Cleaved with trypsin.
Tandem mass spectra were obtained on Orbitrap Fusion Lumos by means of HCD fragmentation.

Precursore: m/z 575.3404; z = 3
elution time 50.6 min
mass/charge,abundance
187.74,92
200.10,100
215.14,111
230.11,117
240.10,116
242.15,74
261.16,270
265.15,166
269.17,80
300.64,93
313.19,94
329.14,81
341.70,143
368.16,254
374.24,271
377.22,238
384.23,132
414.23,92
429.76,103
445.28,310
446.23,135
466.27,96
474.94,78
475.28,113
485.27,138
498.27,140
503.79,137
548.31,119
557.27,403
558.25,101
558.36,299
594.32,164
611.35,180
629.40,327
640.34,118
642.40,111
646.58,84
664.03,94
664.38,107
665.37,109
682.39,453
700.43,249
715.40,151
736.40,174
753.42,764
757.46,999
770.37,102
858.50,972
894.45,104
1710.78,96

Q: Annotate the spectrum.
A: 200.10 (int. GAA), 215.14 (int. IT), 230.11 (int. TGA), 240.10 (b2-NH3), 242.15 (int. QI), 261.16 (y3), 313.19 (int. GAAI), 368.16 (b3-NH3), 374.24 (y4), 429.76 (y10^2), 445.28 (y5), 498.27 (b4), 558.36 (y6), 594.32 (b5-NH3), 611.35 (b5), 629.40 (y7), 664.38 (b6-H2O), 665.37 (b6-NH3), 682.39 (b6), 700.43 (y8), 736.40 (b7-NH3), 753.42 (b7), 757.46 (y9), 858.50 (y10)

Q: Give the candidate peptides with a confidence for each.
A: QQQILAAITGAAIAIGGK (99%)

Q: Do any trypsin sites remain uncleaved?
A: Missed cleavages: none.

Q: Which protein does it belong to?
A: DUF3824 domain-containing protein (CTHT_0009960, G0S0G7, Chaetomium thermophilum), residues 130 to 147.

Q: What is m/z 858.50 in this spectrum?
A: That peak, m/z 858.50, is y10: the last 10 residues (TGAAIAIGGK), charge 1+.